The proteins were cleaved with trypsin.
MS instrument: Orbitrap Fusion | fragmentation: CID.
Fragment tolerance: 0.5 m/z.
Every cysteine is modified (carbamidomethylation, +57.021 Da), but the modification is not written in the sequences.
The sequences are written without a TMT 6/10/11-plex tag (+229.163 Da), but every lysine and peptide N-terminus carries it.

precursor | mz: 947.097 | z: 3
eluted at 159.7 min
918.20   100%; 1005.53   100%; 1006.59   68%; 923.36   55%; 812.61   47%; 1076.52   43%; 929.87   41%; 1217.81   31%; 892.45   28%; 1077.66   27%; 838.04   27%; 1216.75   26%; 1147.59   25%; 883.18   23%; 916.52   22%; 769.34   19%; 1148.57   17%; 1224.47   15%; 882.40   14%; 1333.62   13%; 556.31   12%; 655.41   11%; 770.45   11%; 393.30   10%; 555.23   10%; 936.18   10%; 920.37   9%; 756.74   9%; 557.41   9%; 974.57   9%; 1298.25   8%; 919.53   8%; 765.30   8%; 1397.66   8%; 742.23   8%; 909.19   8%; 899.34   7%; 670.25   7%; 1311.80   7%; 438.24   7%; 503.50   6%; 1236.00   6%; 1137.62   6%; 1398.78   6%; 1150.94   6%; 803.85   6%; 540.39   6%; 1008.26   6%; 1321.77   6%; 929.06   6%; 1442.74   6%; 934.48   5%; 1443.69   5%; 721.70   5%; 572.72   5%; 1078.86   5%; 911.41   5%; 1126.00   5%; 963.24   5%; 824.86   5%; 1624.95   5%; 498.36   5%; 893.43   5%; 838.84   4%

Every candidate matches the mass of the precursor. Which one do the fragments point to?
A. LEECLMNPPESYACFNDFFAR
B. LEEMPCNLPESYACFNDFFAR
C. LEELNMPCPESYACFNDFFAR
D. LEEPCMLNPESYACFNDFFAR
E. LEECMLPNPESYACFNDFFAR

Option: E; peptide: LEECMLPNPESYACFNDFFAR.

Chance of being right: 99%
Explained peaks:
393.30 y3
540.39 y4
655.41 y5
765.30 b11^2+
769.34 y6
770.45 y6 13C
812.61 y13^2+
838.04 b12-18^2+
882.40 b13^2+
892.45 b5
893.43 b5 13C
916.52 y7
918.20 y15^2+
974.57 y16^2+
1005.53 b6
1006.59 b6 13C
1076.52 y8
1077.66 y8 13C
1147.59 y9
1148.57 y9 13C
1216.75 b8
1224.47 b18^2+
1397.66 y11
1398.78 y11 13C
1442.74 b10
1443.69 b10 13C